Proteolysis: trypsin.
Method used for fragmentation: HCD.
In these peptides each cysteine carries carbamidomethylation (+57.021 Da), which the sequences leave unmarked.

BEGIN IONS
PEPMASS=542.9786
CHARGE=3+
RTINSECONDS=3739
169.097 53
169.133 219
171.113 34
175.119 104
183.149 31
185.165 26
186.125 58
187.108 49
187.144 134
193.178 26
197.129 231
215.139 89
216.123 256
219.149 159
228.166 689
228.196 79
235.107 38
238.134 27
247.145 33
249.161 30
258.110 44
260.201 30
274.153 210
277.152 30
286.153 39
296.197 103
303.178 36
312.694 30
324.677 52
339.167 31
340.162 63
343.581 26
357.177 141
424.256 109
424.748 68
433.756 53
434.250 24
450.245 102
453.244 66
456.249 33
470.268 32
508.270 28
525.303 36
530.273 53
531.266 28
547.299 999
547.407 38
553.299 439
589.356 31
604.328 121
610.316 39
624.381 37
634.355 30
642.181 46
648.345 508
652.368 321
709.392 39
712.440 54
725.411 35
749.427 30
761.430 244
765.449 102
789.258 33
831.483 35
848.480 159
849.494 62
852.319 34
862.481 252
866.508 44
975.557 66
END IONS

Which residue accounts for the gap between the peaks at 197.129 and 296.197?
Gap of 99.068 observed, consistent with residue mass 99.068 for valine (V).

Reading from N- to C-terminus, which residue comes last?
The residue is arginine (R).

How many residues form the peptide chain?
14 residues.

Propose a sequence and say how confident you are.
PVVQEVLTITPFQR 0.99

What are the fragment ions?
y1+ +R = 175.119 | y2+ +Q = 303.178 | y3+ +F = 450.245 | y4+ +P = 547.299 | y4++ = 274.153 | y5+ +T = 648.345 | y5++ = 324.677 | y6+ +I = 761.430 | y7+ +T = 862.481 | y8+ +L = 975.557 | b2+ +PV = 197.129 | b3+ +V = 296.197 | b4+ +Q = 424.256 | b5+ +E = 553.299 | b6+ +V = 652.368 | b7+ +L = 765.449 | y2-NH3+ = 286.153 | y4-NH3+ = 530.273 | b6-H2O+ = 634.355 | a2+ = 169.133 | a5+ = 525.303 | int. LT-CO = 187.144 | int. LT = 215.139 | int. QE = 258.110 | int. VQE-H2O = 339.167 | int. VQE = 357.177 | int. VVQE = 456.249

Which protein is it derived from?
Complement component C6 (C6, P13671), residues 707 to 720.